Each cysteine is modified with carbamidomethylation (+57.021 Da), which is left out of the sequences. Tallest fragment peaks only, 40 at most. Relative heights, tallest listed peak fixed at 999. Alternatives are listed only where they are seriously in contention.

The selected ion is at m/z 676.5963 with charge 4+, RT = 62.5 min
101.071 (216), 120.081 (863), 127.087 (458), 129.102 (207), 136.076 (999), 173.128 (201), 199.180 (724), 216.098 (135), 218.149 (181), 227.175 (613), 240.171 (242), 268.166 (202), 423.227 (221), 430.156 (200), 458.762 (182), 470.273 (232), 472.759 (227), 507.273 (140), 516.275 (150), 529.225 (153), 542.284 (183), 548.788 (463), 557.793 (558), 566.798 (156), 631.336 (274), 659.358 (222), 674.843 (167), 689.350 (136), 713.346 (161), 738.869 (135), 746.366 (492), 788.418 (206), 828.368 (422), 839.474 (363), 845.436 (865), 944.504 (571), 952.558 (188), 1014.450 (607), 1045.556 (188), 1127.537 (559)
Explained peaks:
imm(Y)	136.08
y8	845.44
imm(F)	120.08
y9	944.50
y7	746.37
y6	631.34
y9^2	472.76
y8^2	423.23
imm(Q)	101.07
y1-H2O	129.10
DENA internal	430.16
y10	1045.56
y2	218.15
Assignment: (ac)-PIHHFLGTSTFSQYTVVDENAVAK
P(correct): 90%
Modifications: acetylation on the N-terminus; Chemical formula: C123H183N31O38; Calculated mass: 2702.3340 Da; Error: +8.2 ppm; Matched intensity: 41%; Backbone bonds with an ion: 6 of 23; Protein match: All-trans-retinol dehydrogenase [NAD(+)] ADH1B (ADH1B, P00325); Residues: 137-160; Organism: Homo sapiens; Measured neutral mass: 2702.356 Da

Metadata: The biological source of the sample is Homo sapiens. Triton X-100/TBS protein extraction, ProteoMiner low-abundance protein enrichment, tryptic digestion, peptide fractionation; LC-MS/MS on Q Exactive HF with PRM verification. Recorded for this sample: material: liver tissue; method: LC-MS/MS, Q Exactive HF. The enzyme used for digestion was trypsin. For these spectra the fragmentation method was HCD.